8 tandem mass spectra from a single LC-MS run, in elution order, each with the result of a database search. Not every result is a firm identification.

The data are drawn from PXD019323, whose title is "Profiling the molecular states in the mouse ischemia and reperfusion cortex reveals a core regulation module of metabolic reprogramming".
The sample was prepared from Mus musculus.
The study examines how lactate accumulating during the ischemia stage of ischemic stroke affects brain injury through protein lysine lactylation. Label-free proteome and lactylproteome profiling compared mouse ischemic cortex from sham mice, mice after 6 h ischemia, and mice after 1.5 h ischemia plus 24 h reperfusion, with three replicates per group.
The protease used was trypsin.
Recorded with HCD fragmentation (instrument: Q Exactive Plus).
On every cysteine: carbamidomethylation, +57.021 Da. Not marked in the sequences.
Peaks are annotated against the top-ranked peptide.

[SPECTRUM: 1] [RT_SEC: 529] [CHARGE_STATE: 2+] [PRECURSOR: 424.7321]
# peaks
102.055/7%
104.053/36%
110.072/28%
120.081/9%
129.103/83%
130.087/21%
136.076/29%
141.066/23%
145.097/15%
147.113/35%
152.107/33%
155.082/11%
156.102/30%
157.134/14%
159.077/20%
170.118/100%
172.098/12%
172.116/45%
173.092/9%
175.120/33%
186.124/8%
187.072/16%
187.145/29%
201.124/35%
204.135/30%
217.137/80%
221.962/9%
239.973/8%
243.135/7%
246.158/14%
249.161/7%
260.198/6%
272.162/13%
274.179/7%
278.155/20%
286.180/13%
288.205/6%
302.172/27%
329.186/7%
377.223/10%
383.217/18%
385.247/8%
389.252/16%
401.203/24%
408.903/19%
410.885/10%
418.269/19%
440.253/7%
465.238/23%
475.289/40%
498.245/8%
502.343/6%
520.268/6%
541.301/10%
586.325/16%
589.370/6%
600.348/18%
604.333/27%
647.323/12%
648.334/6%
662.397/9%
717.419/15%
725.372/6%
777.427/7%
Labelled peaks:
- 104.05: imm M
- 129.10: y1-H2O
- 130.09: y1-NH3
- 147.11: y1
- 159.08: a2
- 187.07: b2
- 278.16: y2
- 377.22: y3
- 662.40: y5
- 777.43: y6
Putative IDs: {"ADAK(+86.04)VMK": "uncertain"}

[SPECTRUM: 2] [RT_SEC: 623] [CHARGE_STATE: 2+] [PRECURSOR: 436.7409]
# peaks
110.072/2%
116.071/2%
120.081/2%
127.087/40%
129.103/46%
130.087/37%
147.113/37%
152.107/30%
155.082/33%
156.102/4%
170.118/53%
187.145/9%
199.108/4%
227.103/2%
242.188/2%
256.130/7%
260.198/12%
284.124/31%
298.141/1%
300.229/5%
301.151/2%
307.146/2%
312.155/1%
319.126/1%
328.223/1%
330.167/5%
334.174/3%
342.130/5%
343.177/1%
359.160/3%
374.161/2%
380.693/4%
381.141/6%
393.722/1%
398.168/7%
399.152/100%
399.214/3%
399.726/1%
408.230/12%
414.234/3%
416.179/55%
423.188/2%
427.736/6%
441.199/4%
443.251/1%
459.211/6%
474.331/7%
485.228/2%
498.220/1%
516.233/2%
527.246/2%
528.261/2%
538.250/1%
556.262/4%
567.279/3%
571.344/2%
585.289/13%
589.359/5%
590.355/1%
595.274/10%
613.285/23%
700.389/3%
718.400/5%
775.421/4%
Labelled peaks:
- 127.09: a2
- 129.10: y1-H2O
- 130.09: y1-NH3
- 147.11: y1
- 155.08: b2
- 199.11: int(PE-CO)
- 227.10: int(PE)
- 242.19: y2-H2O
- 256.13: a3
- 260.20: y2
- 284.12: b3
- 298.14: b5-H2O++
- 300.23: int(K(+86.04)I-CO)
- 307.15: b5++
- 328.22: int(K(+86.04)I)
- 330.17: int(DK(+86.04))
- 342.13: int(PED)
- 381.14: b4-H2O
- 399.15: b4
- 408.23: y6++
- 427.74: precursor-H2O++
- 441.20: int(EDK(+86.04)-H2O)
- 443.25: int(DK(+86.04)I)
- 459.21: int(EDK(+86.04))
- 474.33: y3
- 556.26: int(PEDK(+86.04))
- 571.34: y4-H2O
- 585.29: a5
- 589.36: y4
- 595.27: b5-H2O
- 613.29: b5
- 700.39: y5-H2O
- 718.40: y5
Putative IDs: {"GPEDK(+86.04)IK": "favoured", "GPEDIK(+86.04)K": "outside chance"}
The peaks leave doubt about the order of one residue pair.

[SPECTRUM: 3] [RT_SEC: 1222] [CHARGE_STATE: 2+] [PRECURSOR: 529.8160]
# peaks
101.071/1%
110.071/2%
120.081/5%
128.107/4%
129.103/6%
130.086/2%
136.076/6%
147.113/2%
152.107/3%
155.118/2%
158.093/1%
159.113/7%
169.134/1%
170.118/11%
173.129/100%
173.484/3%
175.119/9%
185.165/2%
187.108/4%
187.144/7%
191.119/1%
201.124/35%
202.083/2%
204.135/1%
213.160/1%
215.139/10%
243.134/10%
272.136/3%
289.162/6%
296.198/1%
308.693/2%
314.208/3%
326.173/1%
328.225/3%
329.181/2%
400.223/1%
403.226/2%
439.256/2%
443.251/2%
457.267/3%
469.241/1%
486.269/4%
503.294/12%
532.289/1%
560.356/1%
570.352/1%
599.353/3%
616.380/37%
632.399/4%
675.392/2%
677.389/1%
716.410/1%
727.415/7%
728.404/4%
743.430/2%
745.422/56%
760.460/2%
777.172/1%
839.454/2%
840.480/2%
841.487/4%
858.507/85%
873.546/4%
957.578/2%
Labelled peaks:
- 158.09: y1-NH3
- 173.13: a2
- 175.12: y1
- 185.17: int(VI-CO)
- 201.12: b2
- 213.16: int(VI)
- 215.14: int(IE-CO)
- 243.13: int(IE)
- 272.14: y2-NH3
- 289.16: y2
- 296.20: b3-H2O
- 308.69: y4++
- 314.21: b3
- 328.23: int(LK(+86.04))
- 329.18: int(K(+86.04)N)
- 439.26: int(ELK(+86.04)-H2O)
- 443.25: b4
- 457.27: int(ELK(+86.04))
- 486.27: y3-NH3
- 503.29: y3
- 570.35: int(IELK(+86.04))
- 599.35: y4-NH3
- 616.38: y4
- 727.42: y5-H2O
- 745.42: y5
- 841.49: y6-NH3
- 858.51: y6
- 957.58: y7
Putative IDs: {"TVIELK(+86.04)NR": "probable"}
Intensity explained: 80%

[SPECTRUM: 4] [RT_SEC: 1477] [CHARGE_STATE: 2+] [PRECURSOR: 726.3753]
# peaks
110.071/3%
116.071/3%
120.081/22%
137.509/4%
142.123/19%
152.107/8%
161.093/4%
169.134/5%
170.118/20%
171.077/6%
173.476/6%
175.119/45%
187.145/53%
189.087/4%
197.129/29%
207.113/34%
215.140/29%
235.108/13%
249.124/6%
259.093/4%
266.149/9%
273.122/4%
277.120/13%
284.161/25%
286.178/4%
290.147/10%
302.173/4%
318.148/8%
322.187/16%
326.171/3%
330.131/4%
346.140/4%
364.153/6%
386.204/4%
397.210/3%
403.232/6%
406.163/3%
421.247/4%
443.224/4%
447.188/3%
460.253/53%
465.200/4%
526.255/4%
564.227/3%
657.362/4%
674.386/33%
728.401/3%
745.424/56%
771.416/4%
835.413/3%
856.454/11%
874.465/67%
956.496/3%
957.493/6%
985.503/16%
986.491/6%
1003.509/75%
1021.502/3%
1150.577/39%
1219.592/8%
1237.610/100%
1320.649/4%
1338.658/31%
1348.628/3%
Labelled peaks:
- 120.08: imm F
- 161.09: int(TS-CO)
- 171.08: int(TS-H2O)
- 175.12: y1
- 187.15: a2
- 189.09: int(TS)
- 197.13: b2-H2O
- 207.11: int(SF-CO)
- 215.14: b2
- 235.11: int(SF)
- 249.12: int(FE-CO)
- 259.09: int(EE)
- 273.12: y2-NH3
- 277.12: int(FE)
- 284.16: b3-H2O
- 286.18: int(AK(+86.04))
- 290.15: y2
- 302.17: b3
- 330.13: int(EEA)
- 346.14: int(SFE-H2O)
- 364.15: int(SFE)
- 386.20: y3-NH3
- 403.23: y3
- 406.16: int(FEE)
- 443.22: y4-NH3
- 460.25: y4
- 465.20: int(TSFE)
- 657.36: y5-NH3
- 674.39: y5
- 728.40: y6-NH3
- 745.42: y6
- 856.45: y7-H2O
- 874.47: y7
- 985.50: y8-H2O
- 986.49: y8-NH3
- 1003.51: y8
- 1150.58: y9
- 1219.59: y10-H2O
- 1237.61: y10
- 1320.65: y11-H2O
- 1338.66: y11
Putative IDs: {"ITSFEEAK(+86.04)GLDR": "probable"}
Intensity explained: 86%

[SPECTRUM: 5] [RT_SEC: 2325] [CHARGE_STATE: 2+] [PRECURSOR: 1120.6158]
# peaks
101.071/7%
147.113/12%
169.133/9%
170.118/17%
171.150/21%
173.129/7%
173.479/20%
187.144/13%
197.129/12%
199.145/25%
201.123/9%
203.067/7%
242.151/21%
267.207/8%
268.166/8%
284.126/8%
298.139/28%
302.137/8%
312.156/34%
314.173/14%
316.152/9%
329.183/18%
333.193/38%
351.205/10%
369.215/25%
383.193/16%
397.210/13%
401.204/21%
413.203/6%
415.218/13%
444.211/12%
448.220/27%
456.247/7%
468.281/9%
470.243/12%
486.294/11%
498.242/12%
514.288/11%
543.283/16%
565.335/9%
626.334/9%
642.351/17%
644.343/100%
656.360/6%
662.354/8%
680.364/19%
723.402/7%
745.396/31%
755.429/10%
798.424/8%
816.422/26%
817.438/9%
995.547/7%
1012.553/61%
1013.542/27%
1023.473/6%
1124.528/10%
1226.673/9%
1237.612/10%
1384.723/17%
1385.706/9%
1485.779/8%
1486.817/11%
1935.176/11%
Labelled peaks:
- 101.07: imm Q
- 147.11: y1
- 169.13: int(PV-CO)
- 171.15: a2
- 173.13: int(SL-CO)
- 197.13: int(PV)
- 199.15: b2
- 201.12: int(SL)
- 203.07: int(DS)
- 242.15: int(LQ)
- 268.17: int(PVA)
- 284.13: int(VDS-H2O)
- 298.14: int(DSL-H2O)
- 302.14: int(VDS)
- 312.16: int(PVD)
- 314.17: b3
- 316.15: int(DSL)
- 329.18: int(SLQ)
- 333.19: y2
- 369.22: int(PVAT)
- 383.19: b4-H2O
- 401.20: b4
- 413.20: int(TPVD)
- 415.22: int(VDSL)
- 444.21: int(DSLQ)
- 448.22: y3
- 486.29: a5
- 514.29: b5
- 565.34: int(PVATPV)
- 626.33: y5-H2O
- 642.35: b6
- 644.34: y5
- 745.40: y6
- 755.43: b7
- 798.42: y7-H2O
- 816.42: y7
- 1012.55: y9
- 1226.67: y10
- 1384.72: y12
- 1485.78: y13
Putative IDs: {"VVDSLQLTGTK(+86.04)PVATPVDWK": "probable"}
Intensity explained: 73%

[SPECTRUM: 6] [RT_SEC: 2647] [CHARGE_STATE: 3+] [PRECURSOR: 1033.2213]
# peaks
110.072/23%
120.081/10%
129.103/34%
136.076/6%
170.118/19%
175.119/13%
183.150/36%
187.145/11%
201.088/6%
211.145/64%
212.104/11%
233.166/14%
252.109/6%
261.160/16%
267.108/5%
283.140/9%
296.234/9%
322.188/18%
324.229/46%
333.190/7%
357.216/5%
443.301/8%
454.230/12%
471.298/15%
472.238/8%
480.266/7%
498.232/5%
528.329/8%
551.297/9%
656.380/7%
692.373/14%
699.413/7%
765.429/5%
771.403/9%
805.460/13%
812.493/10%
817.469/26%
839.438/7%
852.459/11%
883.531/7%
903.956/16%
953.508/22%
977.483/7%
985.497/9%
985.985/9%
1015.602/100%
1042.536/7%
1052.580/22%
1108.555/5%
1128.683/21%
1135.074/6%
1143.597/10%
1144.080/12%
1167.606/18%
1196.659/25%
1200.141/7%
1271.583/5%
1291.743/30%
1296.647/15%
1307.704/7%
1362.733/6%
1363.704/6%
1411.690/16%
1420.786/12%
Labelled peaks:
- 110.07: imm H
- 120.08: imm F
- 136.08: imm Y
- 175.12: y1
- 201.09: int(AE)
- 211.15: b2-NH3
- 252.11: int(NH)
- 267.11: int(HE)
- 322.19: y2
- 324.23: int(LPI)
- 357.22: b3
- 692.37: y6
- 699.41: b5
- 805.46: y7
- 812.49: b6
- 839.44: b14++
- 883.53: b7
- 903.96: b15++
- 985.50: b16++
- 1015.60: y9
- 1042.54: y18-NH3++
- 1128.68: y10
- 1135.07: y20-NH3++
- 1143.60: y20++
- 1200.14: y21++
- 1291.74: y11
- 1296.65: b11-NH3
- 1362.73: y23-NH3++
- 1420.79: y12
Putative IDs: {"KVEQK(+86.04)IANDNSLNHEYLPILGLAEFR": "uncertain"}

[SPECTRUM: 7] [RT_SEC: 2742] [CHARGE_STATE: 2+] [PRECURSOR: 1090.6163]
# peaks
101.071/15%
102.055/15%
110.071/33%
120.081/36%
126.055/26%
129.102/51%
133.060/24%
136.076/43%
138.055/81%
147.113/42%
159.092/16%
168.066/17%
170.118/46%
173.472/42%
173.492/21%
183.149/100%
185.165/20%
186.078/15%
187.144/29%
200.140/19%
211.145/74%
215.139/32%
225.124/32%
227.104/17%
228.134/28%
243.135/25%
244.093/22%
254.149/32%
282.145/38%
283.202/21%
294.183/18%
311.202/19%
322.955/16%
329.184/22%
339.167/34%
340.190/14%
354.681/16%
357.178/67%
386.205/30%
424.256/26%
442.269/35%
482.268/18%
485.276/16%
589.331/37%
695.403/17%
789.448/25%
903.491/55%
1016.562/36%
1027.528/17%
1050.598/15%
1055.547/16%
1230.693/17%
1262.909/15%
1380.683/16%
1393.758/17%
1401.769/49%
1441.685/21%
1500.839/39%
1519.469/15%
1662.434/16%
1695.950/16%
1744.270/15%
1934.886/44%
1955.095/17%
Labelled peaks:
- 101.07: imm Q
- 102.06: a1
- 129.10: y1-H2O
- 147.11: y1
- 215.14: a2
- 225.12: b2-H2O
- 228.13: int(LGG)
- 243.14: b2
- 282.15: b3-H2O
- 329.18: a4
- 339.17: b4-H2O
- 357.18: b4
- 386.21: int(GNK(+86.04))
- 442.27: int(NK(+86.04)I)
- 485.28: int(VGNK(+86.04))
- 589.33: y5
- 789.45: y7
- 903.49: y8
- 1401.77: y12
- 1500.84: y13
Putative IDs: {"ELGGIPIVGNK(+86.04)INSLNQSIK": "probable"}
Intensity explained: 37%

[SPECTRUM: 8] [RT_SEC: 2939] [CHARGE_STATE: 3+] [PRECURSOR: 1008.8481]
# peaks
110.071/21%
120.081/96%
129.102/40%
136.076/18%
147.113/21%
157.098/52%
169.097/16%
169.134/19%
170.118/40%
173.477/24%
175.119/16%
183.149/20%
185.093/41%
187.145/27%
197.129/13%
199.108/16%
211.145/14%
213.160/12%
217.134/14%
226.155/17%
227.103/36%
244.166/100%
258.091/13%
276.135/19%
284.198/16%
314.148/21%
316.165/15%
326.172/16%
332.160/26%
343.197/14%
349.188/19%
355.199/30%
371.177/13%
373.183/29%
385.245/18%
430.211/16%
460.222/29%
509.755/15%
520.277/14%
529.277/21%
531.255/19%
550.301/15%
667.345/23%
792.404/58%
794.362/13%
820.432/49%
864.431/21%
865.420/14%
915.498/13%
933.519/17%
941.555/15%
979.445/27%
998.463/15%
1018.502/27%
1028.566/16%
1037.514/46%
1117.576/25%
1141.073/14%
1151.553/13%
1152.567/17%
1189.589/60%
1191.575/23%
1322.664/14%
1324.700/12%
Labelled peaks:
- 120.08: imm F
- 129.10: y1-H2O
- 147.11: y1
- 157.10: a2
- 185.09: b2
- 226.16: y2-H2O
- 244.17: y2
- 284.20: int(GLL)
- 314.15: b3-H2O
- 332.16: b3
- 343.20: int(AK(+86.04)G)
- 355.20: y3-H2O
- 371.18: int(PCI)
- 385.25: int(K(+86.04)GL)
- 460.22: b4
- 520.28: y4
- 531.26: b5
- 667.35: y5
- 864.43: b15-H2O++
- 915.50: b8
- 1028.57: b9
- 1037.51: y8
- 1151.55: y9
Putative IDs: {"SPFQAK(+86.04)GLLLSCIEDKNPCIFFEPK": "favoured"}